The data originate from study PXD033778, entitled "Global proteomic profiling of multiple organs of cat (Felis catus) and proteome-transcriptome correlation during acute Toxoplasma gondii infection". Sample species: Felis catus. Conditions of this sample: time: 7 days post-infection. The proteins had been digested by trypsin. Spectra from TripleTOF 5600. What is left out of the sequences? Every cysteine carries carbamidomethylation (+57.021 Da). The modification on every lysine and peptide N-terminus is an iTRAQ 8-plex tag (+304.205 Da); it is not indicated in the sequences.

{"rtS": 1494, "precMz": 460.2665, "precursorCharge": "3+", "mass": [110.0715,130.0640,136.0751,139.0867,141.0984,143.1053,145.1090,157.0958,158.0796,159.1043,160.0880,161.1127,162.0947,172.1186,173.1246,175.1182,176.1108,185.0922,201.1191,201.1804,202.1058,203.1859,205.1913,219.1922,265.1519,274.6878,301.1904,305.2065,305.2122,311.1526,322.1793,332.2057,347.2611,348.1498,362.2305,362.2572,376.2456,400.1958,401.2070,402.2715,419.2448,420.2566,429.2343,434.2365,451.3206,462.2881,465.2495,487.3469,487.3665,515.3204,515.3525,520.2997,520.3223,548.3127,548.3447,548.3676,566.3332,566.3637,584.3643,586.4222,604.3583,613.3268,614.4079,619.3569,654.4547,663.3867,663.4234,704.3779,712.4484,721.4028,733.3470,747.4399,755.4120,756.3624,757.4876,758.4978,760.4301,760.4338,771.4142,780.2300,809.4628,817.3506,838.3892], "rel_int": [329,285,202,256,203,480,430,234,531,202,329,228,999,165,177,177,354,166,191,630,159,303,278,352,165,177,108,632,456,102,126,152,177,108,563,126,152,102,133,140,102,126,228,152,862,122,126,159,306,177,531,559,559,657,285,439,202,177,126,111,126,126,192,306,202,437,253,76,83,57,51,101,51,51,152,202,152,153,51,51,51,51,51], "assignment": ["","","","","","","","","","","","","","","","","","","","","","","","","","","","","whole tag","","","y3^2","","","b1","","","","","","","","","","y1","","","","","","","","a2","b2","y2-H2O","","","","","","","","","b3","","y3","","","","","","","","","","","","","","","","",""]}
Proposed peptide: GWAPPDK
P(correct): 85%
Modified residues: only the fixed ones
Calculated mass: 1377.7866 Da
Mass error: -6.5 ppm
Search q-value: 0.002
Neutral mass: 1377.778 Da
Order not fixed by the main ion series: P5-D6